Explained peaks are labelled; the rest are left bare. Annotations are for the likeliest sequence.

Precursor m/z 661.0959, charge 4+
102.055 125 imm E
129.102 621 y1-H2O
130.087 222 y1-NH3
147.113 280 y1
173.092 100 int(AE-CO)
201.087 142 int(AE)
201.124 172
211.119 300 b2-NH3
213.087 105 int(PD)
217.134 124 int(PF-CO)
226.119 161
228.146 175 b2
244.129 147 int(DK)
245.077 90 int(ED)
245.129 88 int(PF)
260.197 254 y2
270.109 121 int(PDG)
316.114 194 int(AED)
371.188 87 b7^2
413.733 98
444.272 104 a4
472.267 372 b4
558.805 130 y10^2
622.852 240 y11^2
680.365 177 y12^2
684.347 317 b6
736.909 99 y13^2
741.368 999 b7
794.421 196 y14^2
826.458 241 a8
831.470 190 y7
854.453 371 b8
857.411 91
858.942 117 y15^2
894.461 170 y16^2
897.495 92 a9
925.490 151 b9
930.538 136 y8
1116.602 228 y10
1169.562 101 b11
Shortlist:
1. ARPFPDGLAEDIDKGEVSARQELK [0.99]
Mass error: +1.4 ppm | Protein's organism: Mus musculus | Precursor neutral mass: 2640.354 Da

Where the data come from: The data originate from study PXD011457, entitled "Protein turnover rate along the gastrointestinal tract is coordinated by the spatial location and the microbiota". The sample originates from Mus musculus. The sample: fraction: SAX fraction pH 3. The proteins had been digested by trypsin. The experiment used HCD for fragmentation.